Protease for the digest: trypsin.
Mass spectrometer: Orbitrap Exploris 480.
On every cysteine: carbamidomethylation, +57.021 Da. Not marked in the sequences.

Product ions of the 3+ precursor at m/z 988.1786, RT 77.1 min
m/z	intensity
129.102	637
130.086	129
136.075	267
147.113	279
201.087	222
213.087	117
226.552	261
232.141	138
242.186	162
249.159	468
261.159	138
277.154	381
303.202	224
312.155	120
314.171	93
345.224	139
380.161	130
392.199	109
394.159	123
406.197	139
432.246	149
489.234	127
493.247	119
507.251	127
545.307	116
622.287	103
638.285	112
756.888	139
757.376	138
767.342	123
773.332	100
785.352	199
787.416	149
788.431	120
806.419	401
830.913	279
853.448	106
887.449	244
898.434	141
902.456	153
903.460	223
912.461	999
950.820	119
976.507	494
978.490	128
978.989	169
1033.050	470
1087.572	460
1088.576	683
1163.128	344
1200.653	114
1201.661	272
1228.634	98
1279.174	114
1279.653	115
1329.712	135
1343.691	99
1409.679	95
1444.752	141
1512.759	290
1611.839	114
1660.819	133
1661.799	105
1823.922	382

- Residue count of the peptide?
  25 residues in total.

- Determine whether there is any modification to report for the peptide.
  None to report.

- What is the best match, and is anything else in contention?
  #1 IYETMFIIKPDVPEEERNNLVEGVK, secure

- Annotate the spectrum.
  129.10 y1-H2O+ | 130.09 y1-NH3+ | 136.08 Y immonium | 147.11 y1+ | 213.09 internal PD | 242.19 internal IK | 249.16 a2+ | 261.16 internal FI | 277.15 b2+ | 303.20 y3+ | 312.16 internal PDV | 380.16 internal TMF | 392.20 internal MFI | 394.16 internal YET | 406.20 b3+ | 432.25 y4+ | 489.23 b4-H2O+ | 493.25 internal TMFI | 507.25 b4+ | 638.29 b5+ | 756.89 y13++ | 767.34 b6-H2O+ | 785.35 b6+ | 806.42 y14++ | 898.43 b7+ | 903.46 b15++ | 912.46 y16++ | 976.51 y17++ | 1033.05 y18++ | 1163.13 y20++ | 1228.63 y21++ | 1279.17 y22++ | 1343.69 y23++ | 1512.76 y13+ | 1611.84 y14+ | 1823.92 y16+

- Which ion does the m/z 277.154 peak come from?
  Ion: b2+. m/z: 277.154. Corresponds to the first 2 residues (IY), charge 1+.